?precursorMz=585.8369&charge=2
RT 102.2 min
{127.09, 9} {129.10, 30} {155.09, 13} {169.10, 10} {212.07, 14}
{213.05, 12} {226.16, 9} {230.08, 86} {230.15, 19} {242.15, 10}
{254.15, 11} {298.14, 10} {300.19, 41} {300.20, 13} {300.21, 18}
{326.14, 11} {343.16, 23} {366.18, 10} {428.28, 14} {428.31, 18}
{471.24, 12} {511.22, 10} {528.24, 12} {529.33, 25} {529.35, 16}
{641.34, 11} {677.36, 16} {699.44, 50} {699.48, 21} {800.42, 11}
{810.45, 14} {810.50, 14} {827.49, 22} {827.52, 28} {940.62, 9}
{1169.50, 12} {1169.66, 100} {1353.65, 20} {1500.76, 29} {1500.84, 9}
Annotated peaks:
b2	300.19
b3	428.31
b4-H2O	511.22
b4 or y5	529.33
b6	699.44
Hits:
- WLQTLGPSLR: tentative
- DPSKIPSWLK: speculative
Another sequence also explains some of the peaks.
Observed mass: 1169.659 Da

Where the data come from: The origin of the sample is Mus musculus. Digestion: trypsin. Instrument used: TripleTOF 5600. Fragment tolerance: 0.5 m/z.